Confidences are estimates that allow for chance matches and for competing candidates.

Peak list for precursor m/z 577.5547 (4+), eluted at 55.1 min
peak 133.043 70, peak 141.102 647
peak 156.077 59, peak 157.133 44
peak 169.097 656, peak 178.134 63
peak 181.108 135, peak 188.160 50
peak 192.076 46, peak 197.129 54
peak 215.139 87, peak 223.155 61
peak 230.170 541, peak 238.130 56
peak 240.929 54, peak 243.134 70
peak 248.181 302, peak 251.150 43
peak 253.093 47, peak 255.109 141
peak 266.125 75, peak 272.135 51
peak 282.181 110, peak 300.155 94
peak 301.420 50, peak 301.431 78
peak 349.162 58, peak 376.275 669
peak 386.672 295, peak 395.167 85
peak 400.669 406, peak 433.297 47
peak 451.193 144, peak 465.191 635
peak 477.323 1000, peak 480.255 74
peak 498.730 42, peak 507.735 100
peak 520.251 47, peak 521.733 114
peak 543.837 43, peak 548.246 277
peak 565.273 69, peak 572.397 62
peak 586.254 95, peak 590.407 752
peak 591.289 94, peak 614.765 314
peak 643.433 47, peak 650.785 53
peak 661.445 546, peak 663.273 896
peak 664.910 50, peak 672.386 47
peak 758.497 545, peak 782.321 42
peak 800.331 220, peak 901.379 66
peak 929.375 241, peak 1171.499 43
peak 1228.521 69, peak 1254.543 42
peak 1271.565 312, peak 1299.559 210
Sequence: DRFEDHEIEGAHLPALTK[+229.1629]
ID confidence: 0.99
Lower-ranked matches: none found
Bond coverage: 14 of 17 | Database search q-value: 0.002 | Taxon: Mus musculus
Matched peaks:
peak 133.043 70 <unassigned>, peak 141.102 647 <int(PA-CO)>
peak 156.077 59 <unassigned>, peak 157.133 44 <unassigned>
peak 169.097 656 <int(PA)>, peak 178.134 63 <unassigned>
peak 181.108 135 <unassigned>, peak 188.160 50 <unassigned>
peak 192.076 46 <unassigned>, peak 197.129 54 <int(LT-H2O)>
peak 215.139 87 <int(LT)>, peak 223.155 61 <int(HL-CO)>
peak 230.170 541 <intact tag>, peak 238.130 56 <unassigned>
peak 240.929 54 <unassigned>, peak 243.134 70 <int(EI)>
peak 248.181 302 <unassigned>, peak 251.150 43 <int(HL)>
peak 253.093 47 <int(DH)>, peak 255.109 141 <b2-NH3>
peak 266.125 75 <int(GAH)>, peak 272.135 51 <b2>
peak 282.181 110 <int(LPA)>, peak 300.155 94 <int(IEG)>
peak 301.420 50 <unassigned>, peak 301.431 78 <unassigned>
peak 349.162 58 <unassigned>, peak 376.275 669 <y1>
peak 386.672 295 <unassigned>, peak 395.167 85 <int(EGAH)>
peak 400.669 406 <b6^2>, peak 433.297 47 <unassigned>
peak 451.193 144 <unassigned>, peak 465.191 635 <b7^2>
peak 477.323 1000 <y2>, peak 480.255 74 <unassigned>
peak 498.730 42 <unassigned>, peak 507.735 100 <unassigned>
peak 520.251 47 <a4>, peak 521.733 114 <b8^2>
peak 543.837 43 <unassigned>, peak 548.246 277 <b4>
peak 565.273 69 <unassigned>, peak 572.397 62 <y3-H2O>
peak 586.254 95 <b9^2>, peak 590.407 752 <y3>
peak 591.289 94 <unassigned>, peak 614.765 314 <b10^2>
peak 643.433 47 <y4-H2O>, peak 650.785 53 <unassigned>
peak 661.445 546 <y4>, peak 663.273 896 <b5>
peak 664.910 50 <unassigned>, peak 672.386 47 <unassigned>
peak 758.497 545 <y5>, peak 782.321 42 <b6-H2O>
peak 800.331 220 <b6>, peak 901.379 66 <a7>
peak 929.375 241 <b7>, peak 1171.499 43 <b9>
peak 1228.521 69 <b10>, peak 1254.543 42 <unassigned>
peak 1271.565 312 <a11>, peak 1299.559 210 <b11>

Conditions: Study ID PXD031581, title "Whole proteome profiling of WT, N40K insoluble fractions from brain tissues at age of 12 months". The biological material was derived from Mus musculus. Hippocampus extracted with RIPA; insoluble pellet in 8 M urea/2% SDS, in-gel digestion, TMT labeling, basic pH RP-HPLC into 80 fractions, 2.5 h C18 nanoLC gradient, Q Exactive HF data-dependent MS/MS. Sample details: run type: fraction series; material: hippocampus; time: 12 months of age; extract: RIPA-insoluble fraction (8 M urea, 2% SDS); tmt mix: wild type and N40K transgenic; fraction: 29. enzyme=trypsin. MS instrument: Q Exactive HF | fragmentation: HCD.